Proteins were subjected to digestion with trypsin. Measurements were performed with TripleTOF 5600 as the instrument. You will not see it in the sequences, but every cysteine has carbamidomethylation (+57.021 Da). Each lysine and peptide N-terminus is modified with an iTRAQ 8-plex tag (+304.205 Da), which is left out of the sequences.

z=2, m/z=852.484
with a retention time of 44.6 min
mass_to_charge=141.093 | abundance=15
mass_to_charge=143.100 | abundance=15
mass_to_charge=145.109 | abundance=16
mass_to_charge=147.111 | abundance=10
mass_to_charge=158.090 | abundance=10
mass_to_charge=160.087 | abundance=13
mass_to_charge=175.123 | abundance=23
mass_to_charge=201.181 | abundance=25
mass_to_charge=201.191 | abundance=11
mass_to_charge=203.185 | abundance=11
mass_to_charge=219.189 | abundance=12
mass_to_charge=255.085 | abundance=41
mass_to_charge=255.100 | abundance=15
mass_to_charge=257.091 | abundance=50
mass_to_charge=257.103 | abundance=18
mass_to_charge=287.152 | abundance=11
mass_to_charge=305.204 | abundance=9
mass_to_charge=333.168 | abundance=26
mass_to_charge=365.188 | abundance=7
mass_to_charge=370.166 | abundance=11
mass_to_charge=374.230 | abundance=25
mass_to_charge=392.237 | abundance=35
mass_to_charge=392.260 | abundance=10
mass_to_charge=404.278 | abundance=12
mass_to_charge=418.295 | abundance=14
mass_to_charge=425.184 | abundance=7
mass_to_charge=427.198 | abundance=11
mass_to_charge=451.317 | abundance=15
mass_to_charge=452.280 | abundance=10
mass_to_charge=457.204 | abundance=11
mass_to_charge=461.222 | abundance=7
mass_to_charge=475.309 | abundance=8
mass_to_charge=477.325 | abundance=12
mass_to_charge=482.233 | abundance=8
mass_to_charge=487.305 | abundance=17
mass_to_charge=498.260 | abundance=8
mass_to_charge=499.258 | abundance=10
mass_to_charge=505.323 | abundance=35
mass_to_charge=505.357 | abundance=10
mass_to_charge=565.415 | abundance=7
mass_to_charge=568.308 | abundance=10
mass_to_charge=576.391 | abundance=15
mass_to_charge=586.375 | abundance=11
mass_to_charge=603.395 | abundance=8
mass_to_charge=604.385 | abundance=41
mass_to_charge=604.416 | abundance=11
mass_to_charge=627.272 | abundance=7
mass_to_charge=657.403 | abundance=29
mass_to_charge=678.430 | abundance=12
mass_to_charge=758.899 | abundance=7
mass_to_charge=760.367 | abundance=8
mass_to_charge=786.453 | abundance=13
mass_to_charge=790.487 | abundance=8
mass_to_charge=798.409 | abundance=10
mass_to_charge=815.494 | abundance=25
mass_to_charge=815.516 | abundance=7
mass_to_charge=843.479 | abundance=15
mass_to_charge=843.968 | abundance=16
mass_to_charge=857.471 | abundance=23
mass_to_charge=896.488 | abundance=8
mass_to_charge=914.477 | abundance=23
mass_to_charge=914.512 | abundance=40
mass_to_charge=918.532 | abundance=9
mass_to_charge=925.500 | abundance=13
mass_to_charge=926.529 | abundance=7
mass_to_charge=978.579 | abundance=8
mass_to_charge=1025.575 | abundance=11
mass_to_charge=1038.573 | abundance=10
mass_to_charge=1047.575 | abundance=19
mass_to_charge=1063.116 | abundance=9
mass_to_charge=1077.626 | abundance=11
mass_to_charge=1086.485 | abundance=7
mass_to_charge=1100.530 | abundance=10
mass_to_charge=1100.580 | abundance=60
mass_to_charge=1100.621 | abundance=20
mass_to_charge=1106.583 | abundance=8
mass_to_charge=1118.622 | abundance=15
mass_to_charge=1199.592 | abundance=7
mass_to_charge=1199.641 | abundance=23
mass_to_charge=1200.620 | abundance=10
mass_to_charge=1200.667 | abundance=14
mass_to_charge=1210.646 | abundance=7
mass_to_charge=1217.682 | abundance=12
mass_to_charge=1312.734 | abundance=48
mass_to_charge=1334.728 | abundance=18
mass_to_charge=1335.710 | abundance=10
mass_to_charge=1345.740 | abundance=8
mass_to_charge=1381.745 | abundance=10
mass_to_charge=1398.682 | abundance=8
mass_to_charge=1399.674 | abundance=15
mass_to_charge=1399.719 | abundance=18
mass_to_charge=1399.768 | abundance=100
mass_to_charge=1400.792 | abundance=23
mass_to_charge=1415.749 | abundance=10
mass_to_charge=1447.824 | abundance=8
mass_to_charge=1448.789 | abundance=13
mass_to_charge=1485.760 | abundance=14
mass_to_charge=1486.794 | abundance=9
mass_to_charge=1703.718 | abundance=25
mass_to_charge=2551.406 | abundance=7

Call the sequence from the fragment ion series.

A precursor at m/z 852.484 with charge 2+ means a neutral mass of 1702.953 Da.

y series, read from the C-terminus, starting from water plus a proton (19.018):
y 487.305: +468.287 = a gap, left open
y 586.375: +99.070 = V
y 657.403: +71.028 = A
y 786.453: +129.050 = E
y 857.471: +71.018 = A
y 914.512: +57.041 = G
y 1100.580: +186.068 = W
y 1199.641: +99.061 = V
y 1312.734: +113.093 = L/I
From the end of the y ladder to the whole peptide (MH+): 391.23 = S with the terminal +304.21

Reading from the N-terminal end, the b series starts at a proton (1.007):
b1 392.237: +391.230 = S with the terminal +304.21
b2 505.323: +113.086 = L/I
b3 604.385: +99.062 = V
b 918.532: +314.147 = a gap that may be Q + W (this step gives no order)
b 1047.575: +129.043 = E
b 1118.622: +71.047 = A
b 1217.682: +99.060 = V
b 1345.740: +128.058 = Q
Whole peptide (MH+, less water) minus the last b ion: 340.21 = a gap, left open

Together the steps give SLVWGAEAVQ(340.21 Da), with each open stretch written as its mass. Any L could be I.

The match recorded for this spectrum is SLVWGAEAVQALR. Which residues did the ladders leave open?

ALR weighs 340.222, for the gap of 340.21.
The peptide's calculated mass is 1702.967 Da.

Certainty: near certain, 99%
Marked peaks: 487.305: y4+; 586.375: y5+; 657.403: y6+; 786.453: y7+; 857.471: y8+; 914.512: y9+; 1100.580: y10+; 1199.641: y11+; 1312.734: y12+; 392.237: b1+; 505.323: b2+; 604.385: b3+; 790.487: b4+; 918.532: b6+; 1047.575: b7+; 1118.622: b8+; 1217.682: b9+; 1345.740: b10+; 158.090: y1-NH3+; 896.488: y9-H2O+; 1100.621: b8-H2O+; 1399.768: b11-NH3+; 477.325: a2+; 576.391: a3+; 843.479: p-H2O++; 843.968: p-NH3++